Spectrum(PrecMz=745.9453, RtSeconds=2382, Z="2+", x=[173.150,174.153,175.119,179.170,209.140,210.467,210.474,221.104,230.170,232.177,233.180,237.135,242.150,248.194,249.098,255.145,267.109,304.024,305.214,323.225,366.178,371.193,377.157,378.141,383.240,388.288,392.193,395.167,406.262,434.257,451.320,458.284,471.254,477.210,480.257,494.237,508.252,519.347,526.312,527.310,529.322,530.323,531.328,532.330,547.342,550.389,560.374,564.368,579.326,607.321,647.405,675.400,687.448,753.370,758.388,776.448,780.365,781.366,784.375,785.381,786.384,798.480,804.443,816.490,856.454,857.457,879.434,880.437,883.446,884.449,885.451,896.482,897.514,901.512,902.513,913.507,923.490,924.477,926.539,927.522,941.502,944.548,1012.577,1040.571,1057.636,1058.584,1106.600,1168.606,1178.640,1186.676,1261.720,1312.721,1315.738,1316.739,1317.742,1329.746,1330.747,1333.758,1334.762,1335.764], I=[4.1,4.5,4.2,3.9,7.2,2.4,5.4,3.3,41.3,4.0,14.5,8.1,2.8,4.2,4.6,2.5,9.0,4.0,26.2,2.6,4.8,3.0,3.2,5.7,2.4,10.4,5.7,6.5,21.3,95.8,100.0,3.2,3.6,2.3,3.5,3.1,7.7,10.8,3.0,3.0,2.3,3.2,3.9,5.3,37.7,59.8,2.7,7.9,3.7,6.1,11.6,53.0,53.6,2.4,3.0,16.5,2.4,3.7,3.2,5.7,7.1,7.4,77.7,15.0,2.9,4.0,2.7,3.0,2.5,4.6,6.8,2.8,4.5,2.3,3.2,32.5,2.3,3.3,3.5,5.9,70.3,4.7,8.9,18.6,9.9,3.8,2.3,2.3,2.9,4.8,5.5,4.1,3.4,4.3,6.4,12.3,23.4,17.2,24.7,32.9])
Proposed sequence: (tmtpro)-EIQEHVK(tmtpro)
Match probability: 50%
Other candidates: (tmtpro)-ELQEHVK(tmtpro) (50%)
Measured neutral mass: 1489.876 Da
Fragment annotation (top candidate): 451.320 is y1, 434.257 is b1, 804.443 is b4, 941.502 is b5, 550.389 is y2, 687.448 is y3, 675.400 is b3, 547.342 is b2, 913.507 is a5, 305.214 is cleaved tag, 406.262 is a1, 1040.571 is b6, 776.448 is a4, 816.490 is y4, 647.405 is a3, 519.347 is a2, 1057.636 is y6, 267.109 is internal EH, 1012.577 is a6, 237.135 is internal HV, 508.252 is internal IQEH, 798.480 is y4-18, 209.140 is internal HV-28, 395.167 is internal QEH, 927.522 is y5-17, 366.178 is internal EHV, 944.548 is y5, 249.098 is internal EH-18, 471.254 is b5^2, 926.539 is y5-18, 924.477 is b5-17, 377.157 is internal QEH-18, 494.237 is internal QEHV, 371.193 is internal IQE, 242.150 is internal IQ, 529.322 is y6^2, 923.490 is b5-18

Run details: Species of origin: Rattus norvegicus. Sample conditions: strain: Wistar (RjHan:WI), male; material: liver; fraction: 1. The digestion used trypsin. Run on Q Exactive HF, fragmented with HCD.